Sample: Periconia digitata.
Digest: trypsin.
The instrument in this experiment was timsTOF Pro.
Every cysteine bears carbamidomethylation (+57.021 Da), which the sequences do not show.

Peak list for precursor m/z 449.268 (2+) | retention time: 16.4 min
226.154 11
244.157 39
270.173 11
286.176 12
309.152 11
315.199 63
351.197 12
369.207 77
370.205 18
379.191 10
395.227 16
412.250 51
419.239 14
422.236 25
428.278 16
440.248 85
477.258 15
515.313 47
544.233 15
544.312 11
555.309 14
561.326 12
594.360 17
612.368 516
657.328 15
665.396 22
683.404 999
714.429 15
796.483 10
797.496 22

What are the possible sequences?
TIAPSLAPK
Match probability: 99%

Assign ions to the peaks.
[(683.40, "y7"), (612.37, "y6"), (369.21, "internal-IAPS"), (315.20, "y3"), (515.31, "y5"), (665.40, "y7-H2O"), (594.36, "y6-H2O"), (428.28, "y4"), (286.18, "b3"), (226.15, "y2-H2O"), (796.48, "y8")]

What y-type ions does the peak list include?
y3, y4, y5, y6, y7 and y8.

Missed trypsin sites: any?
Zero.

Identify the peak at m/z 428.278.
Peak m/z 428.278 -> y4: the last 4 residues (LAPK), charge 1+.

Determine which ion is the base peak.
m/z 683.404 is identified as y7, representing the last 7 residues (APSLAPK), charge 1+.